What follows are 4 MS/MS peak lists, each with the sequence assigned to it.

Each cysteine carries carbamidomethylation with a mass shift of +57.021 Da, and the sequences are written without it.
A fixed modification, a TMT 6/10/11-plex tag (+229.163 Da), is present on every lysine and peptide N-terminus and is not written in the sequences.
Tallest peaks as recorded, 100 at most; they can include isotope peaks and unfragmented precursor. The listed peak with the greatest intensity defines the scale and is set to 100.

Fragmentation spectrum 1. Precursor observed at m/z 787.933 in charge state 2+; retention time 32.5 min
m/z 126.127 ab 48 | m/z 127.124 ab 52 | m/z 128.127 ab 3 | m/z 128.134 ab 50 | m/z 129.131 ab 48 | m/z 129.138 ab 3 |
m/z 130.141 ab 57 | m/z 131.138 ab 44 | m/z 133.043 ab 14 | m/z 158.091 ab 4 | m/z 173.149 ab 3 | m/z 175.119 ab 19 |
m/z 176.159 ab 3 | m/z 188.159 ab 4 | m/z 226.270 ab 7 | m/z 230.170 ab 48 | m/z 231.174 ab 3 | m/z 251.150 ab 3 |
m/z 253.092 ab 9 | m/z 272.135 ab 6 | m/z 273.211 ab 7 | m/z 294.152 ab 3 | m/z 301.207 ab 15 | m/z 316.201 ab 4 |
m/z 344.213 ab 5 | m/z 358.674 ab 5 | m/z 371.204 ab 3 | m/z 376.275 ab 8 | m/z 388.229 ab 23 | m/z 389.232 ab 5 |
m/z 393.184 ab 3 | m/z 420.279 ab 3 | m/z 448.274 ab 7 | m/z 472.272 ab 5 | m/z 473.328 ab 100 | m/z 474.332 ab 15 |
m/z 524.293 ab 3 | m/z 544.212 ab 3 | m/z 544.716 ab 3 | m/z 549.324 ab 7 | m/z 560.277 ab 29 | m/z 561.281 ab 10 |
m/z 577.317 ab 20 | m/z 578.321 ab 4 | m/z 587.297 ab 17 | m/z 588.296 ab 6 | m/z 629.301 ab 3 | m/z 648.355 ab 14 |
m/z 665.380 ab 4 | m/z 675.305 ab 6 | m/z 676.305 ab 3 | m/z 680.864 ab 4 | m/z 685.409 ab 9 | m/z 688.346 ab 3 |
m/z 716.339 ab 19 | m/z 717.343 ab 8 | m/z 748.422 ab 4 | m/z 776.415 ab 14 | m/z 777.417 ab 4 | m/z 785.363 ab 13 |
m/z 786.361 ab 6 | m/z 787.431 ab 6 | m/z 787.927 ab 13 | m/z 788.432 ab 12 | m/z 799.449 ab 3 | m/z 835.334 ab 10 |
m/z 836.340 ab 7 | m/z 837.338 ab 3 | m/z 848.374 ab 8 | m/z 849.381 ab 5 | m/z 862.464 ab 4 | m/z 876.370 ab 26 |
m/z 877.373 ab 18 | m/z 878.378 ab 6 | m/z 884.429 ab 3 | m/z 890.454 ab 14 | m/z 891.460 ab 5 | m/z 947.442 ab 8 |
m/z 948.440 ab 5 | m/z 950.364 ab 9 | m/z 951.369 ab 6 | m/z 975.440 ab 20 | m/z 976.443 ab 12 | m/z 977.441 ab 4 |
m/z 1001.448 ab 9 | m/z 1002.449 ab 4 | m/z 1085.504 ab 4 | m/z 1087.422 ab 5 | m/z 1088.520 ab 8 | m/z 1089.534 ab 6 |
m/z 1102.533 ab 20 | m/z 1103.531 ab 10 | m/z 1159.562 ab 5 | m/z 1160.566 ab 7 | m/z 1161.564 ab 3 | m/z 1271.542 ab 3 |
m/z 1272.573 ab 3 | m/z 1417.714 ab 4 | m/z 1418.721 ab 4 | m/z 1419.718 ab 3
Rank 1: AFEAQNPDPK
Estimated probability: 99%
Calculated mass: 1573.8506 Da
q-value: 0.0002
Organism: Homo sapiens
Ions assigned: tag reporter = 126.13, tag reporter = 127.12, tag reporter = 128.13, tag reporter = 128.13, tag reporter = 129.13, tag reporter = 129.14, tag reporter = 130.14, tag reporter = 131.14, tag ion = 230.17, tag ion iso1 = 231.17, a1 = 273.21, b1 = 301.21, y1 = 376.28, a2 = 420.28, b2 = 448.27, y2 = 473.33, y2 iso1 = 474.33, a3 = 549.32, b3 = 577.32, b3 iso1 = 578.32, b4 = 648.36, y4 = 685.41, a5 = 748.42, b5 = 776.42, b5 iso1 = 777.42, precursor^2 = 787.93, precursor^2 iso1 = 788.43, y5 = 799.45, a6 = 862.46, b6 = 890.45, b6 iso1 = 891.46, b8-NH3 = 1085.50, b8 = 1102.53, b8 iso1 = 1103.53

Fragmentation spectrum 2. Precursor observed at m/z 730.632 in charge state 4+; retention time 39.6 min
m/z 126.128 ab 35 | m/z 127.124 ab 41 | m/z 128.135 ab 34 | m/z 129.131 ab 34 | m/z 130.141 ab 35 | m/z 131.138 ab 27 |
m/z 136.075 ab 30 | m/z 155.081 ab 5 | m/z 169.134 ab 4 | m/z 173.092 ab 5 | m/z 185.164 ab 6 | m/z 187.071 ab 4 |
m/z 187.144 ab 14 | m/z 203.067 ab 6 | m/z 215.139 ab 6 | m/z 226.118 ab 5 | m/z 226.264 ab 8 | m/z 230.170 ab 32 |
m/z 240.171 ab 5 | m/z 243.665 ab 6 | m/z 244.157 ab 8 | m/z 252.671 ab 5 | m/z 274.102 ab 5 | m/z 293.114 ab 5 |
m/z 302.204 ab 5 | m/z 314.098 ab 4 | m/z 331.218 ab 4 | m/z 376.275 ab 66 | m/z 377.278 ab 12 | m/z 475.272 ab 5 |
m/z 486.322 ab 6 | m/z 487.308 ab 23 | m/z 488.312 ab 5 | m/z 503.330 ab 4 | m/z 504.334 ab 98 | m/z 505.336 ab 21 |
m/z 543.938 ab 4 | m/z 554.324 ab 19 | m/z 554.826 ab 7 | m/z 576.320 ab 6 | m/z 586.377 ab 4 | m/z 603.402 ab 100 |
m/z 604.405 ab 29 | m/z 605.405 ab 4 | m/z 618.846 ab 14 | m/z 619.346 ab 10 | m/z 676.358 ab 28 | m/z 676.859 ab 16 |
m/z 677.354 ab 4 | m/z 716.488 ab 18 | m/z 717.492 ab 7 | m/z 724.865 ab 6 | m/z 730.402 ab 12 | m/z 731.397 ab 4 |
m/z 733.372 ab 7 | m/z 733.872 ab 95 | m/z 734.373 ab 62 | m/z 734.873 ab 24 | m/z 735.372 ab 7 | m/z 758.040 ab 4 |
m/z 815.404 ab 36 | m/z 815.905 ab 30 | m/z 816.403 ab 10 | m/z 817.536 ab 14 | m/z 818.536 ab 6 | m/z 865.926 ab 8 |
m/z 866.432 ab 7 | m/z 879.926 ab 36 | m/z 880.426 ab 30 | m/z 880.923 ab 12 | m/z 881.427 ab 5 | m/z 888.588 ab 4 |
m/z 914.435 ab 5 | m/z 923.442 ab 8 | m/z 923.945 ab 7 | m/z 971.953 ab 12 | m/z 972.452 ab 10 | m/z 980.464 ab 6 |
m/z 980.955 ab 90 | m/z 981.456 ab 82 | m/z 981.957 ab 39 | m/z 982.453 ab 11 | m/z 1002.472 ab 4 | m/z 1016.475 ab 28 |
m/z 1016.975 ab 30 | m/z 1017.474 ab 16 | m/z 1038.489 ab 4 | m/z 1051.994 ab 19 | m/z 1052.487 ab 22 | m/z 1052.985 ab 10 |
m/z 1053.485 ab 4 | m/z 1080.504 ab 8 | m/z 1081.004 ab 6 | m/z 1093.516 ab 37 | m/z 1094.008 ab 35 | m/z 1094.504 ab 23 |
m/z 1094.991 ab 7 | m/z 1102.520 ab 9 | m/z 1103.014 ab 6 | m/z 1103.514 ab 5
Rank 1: TGSTSSKEDDYESDAATIVQK
Estimated probability: 99%
Calculated mass: 2918.4965 Da
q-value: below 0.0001
Organism: Homo sapiens
Ions assigned: tag reporter = 126.13, tag reporter = 127.12, tag reporter = 128.14, tag reporter = 129.13, tag reporter = 130.14, tag reporter = 131.14, imm(Y) = 136.08, internal AT-H2O = 155.08, internal AT = 173.09, internal DA = 187.07, internal TI-CO = 187.14, internal SD = 203.07, internal TI = 215.14, tag ion = 230.17, y2-NH3^2 = 244.16, y2^2 = 252.67, internal SDA = 274.10, internal YE = 293.11, y3^2 = 302.20, b1 = 331.22, y1 = 376.28, y1 iso1 = 377.28, b3 = 475.27, y2-H2O = 486.32, y2-NH3 = 487.31, y2-NH3 iso1 = 488.31, y2 = 504.33, y2 iso1 = 505.34, b7^2 = 554.32, b7^2 iso1 = 554.83, b4 = 576.32, y3-NH3 = 586.38, y3 = 603.40, y3 iso1 = 604.41, y3 iso2 = 605.41, b8^2 = 618.85, b8^2 iso1 = 619.35, b9^2 = 676.36, b9^2 iso1 = 676.86, b9^2 iso2 = 677.35, y4 = 716.49, y4 iso1 = 717.49, b10-H2O^2 = 724.87, b10^2 = 733.87, b10^2 iso1 = 734.37, b10^2 iso2 = 734.87, b10^2 iso3 = 735.37, b11^2 = 815.40, b11^2 iso1 = 815.91, b11^2 iso2 = 816.40, y5 = 817.54, y5 iso1 = 818.54, b12^2 = 879.93, b12^2 iso1 = 880.43, b12^2 iso2 = 880.92, b12^2 iso3 = 881.43, b13-H2O^2 = 914.44, b13^2 = 923.44, b13^2 iso1 = 923.95, b14-H2O^2 = 971.95, b14-H2O^2 iso1 = 972.45, b14^2 = 980.96, b14^2 iso1 = 981.46, b14^2 iso2 = 981.96, b14^2 iso3 = 982.45, b15^2 = 1016.48, b15^2 iso1 = 1016.98, b15^2 iso2 = 1017.47, b16^2 = 1051.99, b16^2 iso1 = 1052.49, b16^2 iso2 = 1052.99, b16^2 iso3 = 1053.49, b17-H2O^2 = 1093.52, b17^2 = 1102.52, b17^2 iso1 = 1103.01, b17^2 iso2 = 1103.51

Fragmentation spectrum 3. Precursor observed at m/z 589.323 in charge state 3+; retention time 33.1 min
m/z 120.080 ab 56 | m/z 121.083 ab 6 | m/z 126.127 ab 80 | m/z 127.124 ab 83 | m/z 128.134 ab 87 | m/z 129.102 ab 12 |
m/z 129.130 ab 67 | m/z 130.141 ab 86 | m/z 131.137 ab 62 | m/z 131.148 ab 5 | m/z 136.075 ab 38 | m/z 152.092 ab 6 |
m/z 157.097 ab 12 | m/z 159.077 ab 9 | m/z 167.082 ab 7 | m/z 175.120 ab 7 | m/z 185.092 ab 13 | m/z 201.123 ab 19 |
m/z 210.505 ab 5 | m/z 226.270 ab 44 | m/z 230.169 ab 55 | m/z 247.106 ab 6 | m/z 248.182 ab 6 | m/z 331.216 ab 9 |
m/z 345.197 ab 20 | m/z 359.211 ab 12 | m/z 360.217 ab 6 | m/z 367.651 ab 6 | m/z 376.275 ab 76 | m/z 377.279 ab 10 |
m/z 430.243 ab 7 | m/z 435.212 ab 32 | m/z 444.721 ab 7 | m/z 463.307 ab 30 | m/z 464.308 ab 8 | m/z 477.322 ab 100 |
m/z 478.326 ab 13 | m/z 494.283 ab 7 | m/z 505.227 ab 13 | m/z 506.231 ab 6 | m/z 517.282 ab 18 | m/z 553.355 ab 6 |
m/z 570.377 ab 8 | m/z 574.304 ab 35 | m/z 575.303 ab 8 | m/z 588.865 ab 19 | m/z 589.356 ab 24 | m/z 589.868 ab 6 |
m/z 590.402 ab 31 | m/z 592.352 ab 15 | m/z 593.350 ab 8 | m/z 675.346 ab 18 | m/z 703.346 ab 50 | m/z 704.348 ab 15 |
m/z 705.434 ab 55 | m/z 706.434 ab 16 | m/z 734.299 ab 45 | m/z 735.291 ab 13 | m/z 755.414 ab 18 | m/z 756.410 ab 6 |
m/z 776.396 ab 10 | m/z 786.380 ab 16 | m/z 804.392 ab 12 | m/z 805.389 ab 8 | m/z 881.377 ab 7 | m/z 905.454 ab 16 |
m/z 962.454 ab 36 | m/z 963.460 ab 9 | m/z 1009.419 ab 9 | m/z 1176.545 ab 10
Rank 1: EASGETTGVDITK
Estimated probability: 99%
Calculated mass: 1764.9511 Da
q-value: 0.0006
Organism: Homo sapiens
Ions assigned: tag reporter = 126.13, tag reporter = 127.12, tag reporter = 128.13, internal GV-CO = 129.10, tag reporter = 129.13, tag reporter = 130.14, tag reporter = 131.14, tag reporter = 131.15, internal GV = 157.10, internal AS = 159.08, tag ion = 230.17, a1 = 331.22, b1 = 359.21, b1 iso1 = 360.22, y1 = 376.28, y1 iso1 = 377.28, b2 = 430.24, y2 = 477.32, y2 iso1 = 478.33, b3 = 517.28, b4 = 574.30, b4 iso1 = 575.30, a5 = 675.35, b5 = 703.35, b5 iso1 = 704.35, y4 = 705.43, y4 iso1 = 706.43, a6 = 776.40, b6-H2O = 786.38, b6 = 804.39, b6 iso1 = 805.39, b7 = 905.45, b8 = 962.45, b8 iso1 = 963.46, b10 = 1176.55

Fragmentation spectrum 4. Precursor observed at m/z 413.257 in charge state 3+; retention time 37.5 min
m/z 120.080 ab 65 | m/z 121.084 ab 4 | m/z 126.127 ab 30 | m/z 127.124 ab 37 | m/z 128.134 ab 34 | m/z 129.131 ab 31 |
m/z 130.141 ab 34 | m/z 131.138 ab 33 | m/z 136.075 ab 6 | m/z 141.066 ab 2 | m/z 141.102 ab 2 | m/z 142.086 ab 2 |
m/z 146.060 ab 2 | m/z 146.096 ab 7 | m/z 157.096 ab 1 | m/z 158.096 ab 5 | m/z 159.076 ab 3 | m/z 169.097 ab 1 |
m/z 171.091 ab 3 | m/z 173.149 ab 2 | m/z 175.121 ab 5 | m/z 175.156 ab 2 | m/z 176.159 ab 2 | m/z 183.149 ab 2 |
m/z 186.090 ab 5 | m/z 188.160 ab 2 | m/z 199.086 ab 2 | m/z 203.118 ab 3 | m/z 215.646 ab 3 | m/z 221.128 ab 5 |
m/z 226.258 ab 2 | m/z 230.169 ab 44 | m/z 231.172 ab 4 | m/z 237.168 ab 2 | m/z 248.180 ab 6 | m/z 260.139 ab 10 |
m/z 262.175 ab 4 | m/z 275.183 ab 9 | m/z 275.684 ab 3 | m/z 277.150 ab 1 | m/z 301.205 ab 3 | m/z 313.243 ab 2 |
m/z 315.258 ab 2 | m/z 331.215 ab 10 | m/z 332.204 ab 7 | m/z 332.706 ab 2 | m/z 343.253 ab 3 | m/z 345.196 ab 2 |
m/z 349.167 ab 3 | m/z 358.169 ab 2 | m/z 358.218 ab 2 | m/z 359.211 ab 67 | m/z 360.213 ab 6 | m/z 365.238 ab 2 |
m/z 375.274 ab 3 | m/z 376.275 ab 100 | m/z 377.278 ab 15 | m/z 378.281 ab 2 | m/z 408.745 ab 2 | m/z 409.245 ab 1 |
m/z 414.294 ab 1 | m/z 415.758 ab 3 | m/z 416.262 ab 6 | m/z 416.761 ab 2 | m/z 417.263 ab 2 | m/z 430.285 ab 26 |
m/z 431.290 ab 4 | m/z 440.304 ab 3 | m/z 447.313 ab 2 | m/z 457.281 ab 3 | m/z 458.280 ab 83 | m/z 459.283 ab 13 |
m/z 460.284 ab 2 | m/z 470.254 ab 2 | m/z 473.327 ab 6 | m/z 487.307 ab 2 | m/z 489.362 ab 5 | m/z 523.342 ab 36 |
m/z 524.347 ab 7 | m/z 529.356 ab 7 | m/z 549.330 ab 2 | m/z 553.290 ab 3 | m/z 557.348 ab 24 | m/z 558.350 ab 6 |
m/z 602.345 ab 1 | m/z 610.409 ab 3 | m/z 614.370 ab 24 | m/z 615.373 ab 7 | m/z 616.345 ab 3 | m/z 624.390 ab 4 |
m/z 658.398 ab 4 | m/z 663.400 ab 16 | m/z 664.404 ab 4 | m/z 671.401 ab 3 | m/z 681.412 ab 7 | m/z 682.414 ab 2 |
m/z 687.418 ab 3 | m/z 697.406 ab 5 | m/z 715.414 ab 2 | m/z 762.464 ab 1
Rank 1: EVVGTFK
Estimated probability: 98%
Calculated mass: 1236.7484 Da
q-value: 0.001
Organism: Homo sapiens
Ions assigned: imm(F) = 120.08, imm(F) iso1 = 121.08, tag reporter = 126.13, tag reporter = 127.12, tag reporter = 128.13, tag reporter = 129.13, tag reporter = 130.14, tag reporter = 131.14, internal GT-H2O = 141.07, internal VG = 157.10, internal GT = 159.08, tag ion = 230.17, tag ion iso1 = 231.17, y2^2 = 262.18, a1 = 331.22, y4-H2O^2 = 332.20, y4-H2O^2 iso1 = 332.71, b1 = 359.21, b1 iso1 = 360.21, y1 = 376.28, y1 iso1 = 377.28, y1 iso2 = 378.28, a2 = 430.29, a2 iso1 = 431.29, b2 = 458.28, b2 iso1 = 459.28, b2 iso2 = 460.28, y2 = 523.34, y2 iso1 = 524.35, a3 = 529.36, b3 = 557.35, b3 iso1 = 558.35, b4 = 614.37, b4 iso1 = 615.37, y3 = 624.39, y4-H2O = 663.40, y4-H2O iso1 = 664.40, y4 = 681.41, y4 iso1 = 682.41, a5 = 687.42, b5-H2O = 697.41, b5 = 715.41, y5-H2O = 762.46

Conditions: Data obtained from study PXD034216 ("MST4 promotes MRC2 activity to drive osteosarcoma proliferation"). This one is from Homo sapiens. Sample details: strain: SaOS-2; material: osteosarcoma cells; tmt mix: MST4 overexpression and empty vector control, three replicates each. The proteins had been digested by trypsin. These are HCD spectra acquired on Orbitrap Fusion.